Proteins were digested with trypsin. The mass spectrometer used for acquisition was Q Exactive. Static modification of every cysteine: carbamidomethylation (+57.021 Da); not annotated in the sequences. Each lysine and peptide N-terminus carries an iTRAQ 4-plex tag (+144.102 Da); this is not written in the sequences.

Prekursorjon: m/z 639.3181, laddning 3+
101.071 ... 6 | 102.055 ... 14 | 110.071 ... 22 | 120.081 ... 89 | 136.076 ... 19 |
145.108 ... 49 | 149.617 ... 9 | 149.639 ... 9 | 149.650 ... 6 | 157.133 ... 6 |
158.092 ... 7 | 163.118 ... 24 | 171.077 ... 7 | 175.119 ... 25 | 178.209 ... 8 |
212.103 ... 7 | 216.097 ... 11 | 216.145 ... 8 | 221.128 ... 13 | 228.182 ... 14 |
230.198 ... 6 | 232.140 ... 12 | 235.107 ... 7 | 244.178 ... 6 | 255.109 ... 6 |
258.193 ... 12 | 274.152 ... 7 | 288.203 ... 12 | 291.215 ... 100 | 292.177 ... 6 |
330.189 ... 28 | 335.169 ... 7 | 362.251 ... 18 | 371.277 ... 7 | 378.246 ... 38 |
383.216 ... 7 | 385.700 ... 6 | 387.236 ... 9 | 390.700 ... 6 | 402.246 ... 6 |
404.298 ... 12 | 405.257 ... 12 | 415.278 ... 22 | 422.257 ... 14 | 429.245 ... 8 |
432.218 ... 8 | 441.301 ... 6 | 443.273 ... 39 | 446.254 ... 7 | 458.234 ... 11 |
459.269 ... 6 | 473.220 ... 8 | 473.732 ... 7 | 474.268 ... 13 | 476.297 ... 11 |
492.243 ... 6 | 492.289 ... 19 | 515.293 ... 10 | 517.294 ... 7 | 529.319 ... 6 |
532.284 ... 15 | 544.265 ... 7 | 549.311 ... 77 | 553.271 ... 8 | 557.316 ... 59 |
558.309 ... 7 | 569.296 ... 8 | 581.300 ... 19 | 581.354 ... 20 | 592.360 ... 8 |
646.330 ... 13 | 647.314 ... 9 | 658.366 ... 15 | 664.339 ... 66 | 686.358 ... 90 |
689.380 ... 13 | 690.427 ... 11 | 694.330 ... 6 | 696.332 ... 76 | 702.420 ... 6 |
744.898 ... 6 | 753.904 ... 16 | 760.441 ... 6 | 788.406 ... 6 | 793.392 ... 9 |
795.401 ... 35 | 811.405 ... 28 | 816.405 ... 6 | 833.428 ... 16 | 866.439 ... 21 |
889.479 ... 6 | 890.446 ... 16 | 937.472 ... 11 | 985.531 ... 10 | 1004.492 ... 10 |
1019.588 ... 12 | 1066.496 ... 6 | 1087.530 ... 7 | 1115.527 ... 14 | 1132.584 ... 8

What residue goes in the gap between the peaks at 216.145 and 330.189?
Between the peaks lies a gap of 114.044, matching asparagine (N), for which the residue mass is 114.043.

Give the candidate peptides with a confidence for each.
{"ANLNEFGNTFDGNSK": 0.99}

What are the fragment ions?
102.055 is imm(E), 120.081 is imm(F), 145.108 is whole tag, 216.097 is int. NT, 216.145 is b1, 291.215 is y1, 330.189 is b2, 378.246 is y2, 415.278 is a3, 443.273 is b3, 492.289 is y3, 529.319 is a4, 532.284 is y4-NH3, 549.311 is y4, 557.316 is b4, 646.330 is y5-H2O, 647.314 is y5-NH3, 658.366 is a5, 664.339 is y5, 686.358 is b5, 793.392 is y6-H2O, 811.405 is y6, 816.405 is b6-NH3, 833.428 is b6, 890.446 is b7, 1004.492 is b8, 1066.496 is y9-NH3, 1087.530 is b9-H2O

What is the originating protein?
Cation channel sperm-associated auxiliary subunit delta (Catsperd, E9Q9F6), residues 436 to 450.

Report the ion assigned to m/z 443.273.
What appears at m/z 443.273 is b3, namely the first 3 residues (ANL), charge 1+.

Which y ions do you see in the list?
y1, y2, y3, y4, y5 and y6.

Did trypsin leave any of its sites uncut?
None present.